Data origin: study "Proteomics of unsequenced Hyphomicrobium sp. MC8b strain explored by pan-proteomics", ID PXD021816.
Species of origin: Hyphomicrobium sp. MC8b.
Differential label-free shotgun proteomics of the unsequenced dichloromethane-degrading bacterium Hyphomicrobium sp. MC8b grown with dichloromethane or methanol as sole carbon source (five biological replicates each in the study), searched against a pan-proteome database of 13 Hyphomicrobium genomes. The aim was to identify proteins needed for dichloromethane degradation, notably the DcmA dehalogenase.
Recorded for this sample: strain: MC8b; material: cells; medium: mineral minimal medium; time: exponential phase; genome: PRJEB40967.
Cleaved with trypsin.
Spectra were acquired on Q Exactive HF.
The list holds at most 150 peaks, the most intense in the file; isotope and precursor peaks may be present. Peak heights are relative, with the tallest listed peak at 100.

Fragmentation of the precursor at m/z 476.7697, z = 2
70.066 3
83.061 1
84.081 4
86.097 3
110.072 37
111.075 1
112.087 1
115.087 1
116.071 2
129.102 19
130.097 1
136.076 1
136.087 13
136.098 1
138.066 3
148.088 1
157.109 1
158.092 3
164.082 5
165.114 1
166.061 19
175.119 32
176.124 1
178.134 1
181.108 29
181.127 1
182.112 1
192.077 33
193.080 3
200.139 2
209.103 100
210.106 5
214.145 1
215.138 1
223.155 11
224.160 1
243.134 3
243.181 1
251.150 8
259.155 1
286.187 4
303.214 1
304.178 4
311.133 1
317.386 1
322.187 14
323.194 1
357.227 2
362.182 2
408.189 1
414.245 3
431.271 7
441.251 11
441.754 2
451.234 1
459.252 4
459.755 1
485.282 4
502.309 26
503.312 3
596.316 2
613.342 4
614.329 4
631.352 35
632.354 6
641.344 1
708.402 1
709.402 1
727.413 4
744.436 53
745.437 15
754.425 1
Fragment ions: nothing assigned
Interpretation: no confident match